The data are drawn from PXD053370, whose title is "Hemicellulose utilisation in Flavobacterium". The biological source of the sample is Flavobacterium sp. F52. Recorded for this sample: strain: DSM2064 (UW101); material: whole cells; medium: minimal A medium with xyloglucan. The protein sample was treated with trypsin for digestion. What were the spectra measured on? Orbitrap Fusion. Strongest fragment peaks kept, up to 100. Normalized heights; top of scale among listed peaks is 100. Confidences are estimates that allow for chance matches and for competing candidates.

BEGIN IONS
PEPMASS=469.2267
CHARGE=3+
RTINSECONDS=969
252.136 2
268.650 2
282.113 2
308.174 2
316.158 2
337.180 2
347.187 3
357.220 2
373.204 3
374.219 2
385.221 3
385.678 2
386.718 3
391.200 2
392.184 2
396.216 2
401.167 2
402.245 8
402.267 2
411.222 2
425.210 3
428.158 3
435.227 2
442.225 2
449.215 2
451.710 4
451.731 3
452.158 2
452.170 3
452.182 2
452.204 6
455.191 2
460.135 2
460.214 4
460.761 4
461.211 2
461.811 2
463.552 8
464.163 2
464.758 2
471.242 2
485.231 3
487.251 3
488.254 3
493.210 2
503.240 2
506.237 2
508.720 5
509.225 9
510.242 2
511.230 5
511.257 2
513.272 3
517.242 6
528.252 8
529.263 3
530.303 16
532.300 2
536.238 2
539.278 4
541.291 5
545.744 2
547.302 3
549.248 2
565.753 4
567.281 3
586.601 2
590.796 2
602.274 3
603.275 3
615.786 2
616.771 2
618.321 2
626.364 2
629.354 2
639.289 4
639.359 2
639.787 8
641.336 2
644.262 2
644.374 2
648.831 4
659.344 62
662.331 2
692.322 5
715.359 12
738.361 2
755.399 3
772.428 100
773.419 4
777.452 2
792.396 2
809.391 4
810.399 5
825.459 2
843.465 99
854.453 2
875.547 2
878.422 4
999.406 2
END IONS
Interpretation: unidentified
Observed mass: 1404.658 Da